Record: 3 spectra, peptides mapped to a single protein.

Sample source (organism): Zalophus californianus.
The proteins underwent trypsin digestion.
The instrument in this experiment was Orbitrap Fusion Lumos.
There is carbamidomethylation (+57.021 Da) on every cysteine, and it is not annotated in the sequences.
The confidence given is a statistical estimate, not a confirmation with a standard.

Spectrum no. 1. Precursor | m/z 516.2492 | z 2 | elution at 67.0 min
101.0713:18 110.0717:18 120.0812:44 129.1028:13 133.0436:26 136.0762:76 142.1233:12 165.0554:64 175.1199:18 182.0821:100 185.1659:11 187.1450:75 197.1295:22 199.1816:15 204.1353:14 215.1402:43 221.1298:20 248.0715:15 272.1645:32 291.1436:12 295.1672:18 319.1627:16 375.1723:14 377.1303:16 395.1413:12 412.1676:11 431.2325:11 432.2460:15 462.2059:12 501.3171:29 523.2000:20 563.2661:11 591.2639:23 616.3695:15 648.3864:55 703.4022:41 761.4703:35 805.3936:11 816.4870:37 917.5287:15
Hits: {"TLCSFQIY": 0.99}
Explained peaks:
182.08: y1
295.17: y2
215.14: b2
375.17: b3
462.21: b4
197.13: b2-H2O
591.26: b5-H2O
187.15: a2
377.13: int(CSF-H2O)
395.14: int(CSF)
523.20: int(CSFQ)
101.07: imm Q
120.08: imm F
133.04: imm C(cam)
136.08: imm Y

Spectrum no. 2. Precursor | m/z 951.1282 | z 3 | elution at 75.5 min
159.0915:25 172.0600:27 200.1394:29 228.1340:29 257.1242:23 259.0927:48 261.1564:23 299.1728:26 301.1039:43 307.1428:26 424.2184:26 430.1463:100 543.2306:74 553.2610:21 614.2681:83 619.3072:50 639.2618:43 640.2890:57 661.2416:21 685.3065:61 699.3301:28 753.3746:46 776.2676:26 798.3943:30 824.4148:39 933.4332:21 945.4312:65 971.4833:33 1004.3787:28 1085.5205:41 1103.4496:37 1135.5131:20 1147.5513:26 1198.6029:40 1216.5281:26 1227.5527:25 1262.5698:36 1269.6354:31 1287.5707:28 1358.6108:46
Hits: {"VGGALDADVNEEGVQQALNFALSEYNK": 0.99}
Explained peaks:
261.16: y2
424.22: y3
553.26: y4
640.29: y5
753.37: y6
824.41: y7
971.48: y8
1085.52: y9
1198.60: y10
1269.64: y11
699.33: b8
798.39: b9
1227.55: b13
299.17: int(ALN)

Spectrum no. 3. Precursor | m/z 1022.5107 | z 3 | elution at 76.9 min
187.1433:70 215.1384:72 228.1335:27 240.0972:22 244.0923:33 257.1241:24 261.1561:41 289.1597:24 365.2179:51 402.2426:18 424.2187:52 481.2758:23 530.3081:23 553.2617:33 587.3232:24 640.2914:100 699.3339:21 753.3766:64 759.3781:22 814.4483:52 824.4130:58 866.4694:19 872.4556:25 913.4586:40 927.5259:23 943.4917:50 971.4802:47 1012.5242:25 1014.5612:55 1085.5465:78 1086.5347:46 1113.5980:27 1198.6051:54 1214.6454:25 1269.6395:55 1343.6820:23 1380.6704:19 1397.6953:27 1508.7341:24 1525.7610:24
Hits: {"TLVGGALDADVNEEGVQQALNFALSEYNK": 0.99}
Explained peaks:
261.16: y2
424.22: y3
553.26: y4
640.29: y5
753.38: y6
824.41: y7
971.48: y8
1198.61: y10
1269.64: y11
1397.70: y12
1525.76: y13
215.14: b2
913.46: b10
1012.52: b11
1380.67: y12-NH3
1508.73: y13-NH3
481.28: b6-H2O
187.14: a2
228.13: int(VQ)
244.09: int(NE)
257.12: int(QQ)

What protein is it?
Cystatin-C-like (LOC113937592, A0A6J2C4F2).

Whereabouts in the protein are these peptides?
TLVGGALDADVNEEGVQQALNFALSEYNK (37-65), VGGALDADVNEEGVQQALNFALSEYNK (39-65), TLCSFQIY (124-131).

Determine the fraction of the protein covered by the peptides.
25% (37 of 149 residues).